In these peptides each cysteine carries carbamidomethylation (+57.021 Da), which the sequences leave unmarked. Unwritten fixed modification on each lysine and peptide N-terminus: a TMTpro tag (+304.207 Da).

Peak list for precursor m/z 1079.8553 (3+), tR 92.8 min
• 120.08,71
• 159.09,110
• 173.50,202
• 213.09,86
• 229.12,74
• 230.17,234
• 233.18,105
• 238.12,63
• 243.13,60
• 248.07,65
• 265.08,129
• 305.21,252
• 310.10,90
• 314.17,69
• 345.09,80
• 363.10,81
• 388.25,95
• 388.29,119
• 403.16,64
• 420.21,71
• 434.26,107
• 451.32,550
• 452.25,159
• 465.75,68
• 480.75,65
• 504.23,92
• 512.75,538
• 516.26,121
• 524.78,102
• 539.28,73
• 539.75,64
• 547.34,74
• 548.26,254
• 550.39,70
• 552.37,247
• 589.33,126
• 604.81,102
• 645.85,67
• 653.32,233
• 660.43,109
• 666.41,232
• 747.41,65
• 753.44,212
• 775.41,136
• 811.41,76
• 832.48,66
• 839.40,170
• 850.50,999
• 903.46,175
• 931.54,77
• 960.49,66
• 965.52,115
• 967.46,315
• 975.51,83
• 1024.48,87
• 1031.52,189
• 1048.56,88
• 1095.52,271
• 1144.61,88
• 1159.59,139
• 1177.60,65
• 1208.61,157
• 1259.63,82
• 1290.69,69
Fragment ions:
y1	451.32
y2	552.37
y3	666.41
y4	753.44
y5	850.50
y6	965.52
b1	452.25
b2	539.28
b3	653.32
b4	839.40
b5	967.46
b6	1024.48
b7	1095.52
b8	1208.61
y5-18	832.48
y7-64	1048.56
y7-17^2	548.26
y8-64	1177.60
y9-64	1290.69
b3-64	589.33
b4-64	775.41
b5-64	903.46
b6-64	960.49
b7-64	1031.52
b8-64	1144.61
b9-64	1259.63
a4	811.41
internal-DP	213.09
internal-ID	229.12
internal-LE	243.13
internal-SC	248.07
internal-LEA	314.17
internal-DSC-18	345.09
internal-DSC	363.10
internal-CLE	403.16
imm. W	159.09
intact tag	305.21
Candidates:
* M(+15.99)SNWQGAIDSCLEALEM(+15.99)DPSNTK, highly likely
Precursor mass error: +4.8 ppm; Explained intensity: 67%; Precursor neutral mass: 3236.544 Da

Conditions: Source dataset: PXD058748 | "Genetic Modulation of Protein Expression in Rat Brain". Taxonomy: Rattus norvegicus. Recorded for this sample: material: whole brain. Peptides were generated by digestion with trypsin. Which instrument and fragmentation? Orbitrap Fusion and HCD.